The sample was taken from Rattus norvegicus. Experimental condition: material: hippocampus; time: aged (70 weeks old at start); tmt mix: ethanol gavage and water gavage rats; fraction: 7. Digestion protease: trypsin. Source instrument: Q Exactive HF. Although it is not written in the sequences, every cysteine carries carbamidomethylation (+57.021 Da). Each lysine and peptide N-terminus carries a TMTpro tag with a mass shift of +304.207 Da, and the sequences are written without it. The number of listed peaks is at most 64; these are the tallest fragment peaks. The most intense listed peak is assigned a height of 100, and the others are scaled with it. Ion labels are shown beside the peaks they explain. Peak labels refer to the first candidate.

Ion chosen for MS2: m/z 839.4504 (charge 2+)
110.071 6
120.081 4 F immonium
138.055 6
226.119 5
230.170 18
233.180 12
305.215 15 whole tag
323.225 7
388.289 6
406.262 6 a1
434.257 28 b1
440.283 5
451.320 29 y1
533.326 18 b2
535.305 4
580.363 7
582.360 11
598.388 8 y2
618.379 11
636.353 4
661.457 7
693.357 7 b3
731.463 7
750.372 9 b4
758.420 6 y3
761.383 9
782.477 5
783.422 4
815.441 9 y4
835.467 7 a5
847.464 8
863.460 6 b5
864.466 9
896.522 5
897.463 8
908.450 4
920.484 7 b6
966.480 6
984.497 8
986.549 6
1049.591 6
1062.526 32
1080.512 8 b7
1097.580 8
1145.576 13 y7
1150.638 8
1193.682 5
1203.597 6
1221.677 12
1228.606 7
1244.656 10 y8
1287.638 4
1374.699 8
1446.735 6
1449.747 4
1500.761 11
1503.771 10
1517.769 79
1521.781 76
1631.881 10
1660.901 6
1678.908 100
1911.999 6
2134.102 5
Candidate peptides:
1. EVCGLGCFK - 99%
Modified residues: only the fixed ones | Elemental formula: C61[13C]14H122N14[15N]4O20S2 | Backbone bonds with an ion: 8 of 8 | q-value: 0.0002 | From protein: Uncharacterized protein KIAA0930 homolog (Q4G008) | Position in protein: 17-25 | Precursor neutral mass: 1676.886 Da | Order taken from the database: none